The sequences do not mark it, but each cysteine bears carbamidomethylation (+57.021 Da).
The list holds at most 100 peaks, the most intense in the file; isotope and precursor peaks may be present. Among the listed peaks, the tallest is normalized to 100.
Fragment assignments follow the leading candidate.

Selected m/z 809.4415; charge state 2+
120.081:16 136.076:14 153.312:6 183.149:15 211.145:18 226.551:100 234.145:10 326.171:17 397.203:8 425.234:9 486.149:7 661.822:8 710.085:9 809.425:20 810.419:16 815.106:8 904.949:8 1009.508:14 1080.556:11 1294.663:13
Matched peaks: 234.145 (y2 +SK); 397.203 (y3 +Y); 1080.556 (y10); 1294.663 (y12 +DV); 211.145 (b2 +IP); 1009.508 (b10); 183.149 (a2); 326.171 (internal PID); 136.076 (Y immonium)
Best candidate: IPIDVAEGDVVIYSK
Conf.: fairly confident, 90%
Monoisotopic mass: 1616.8661 Da; Matched intensity: 37%; Backbone bonds with an ion: 6 of 14; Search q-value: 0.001

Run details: Conditions of this sample: material: tomb wall material. For digestion, trypsin was used. How were the spectra acquired? On Orbitrap Exploris 480, using HCD.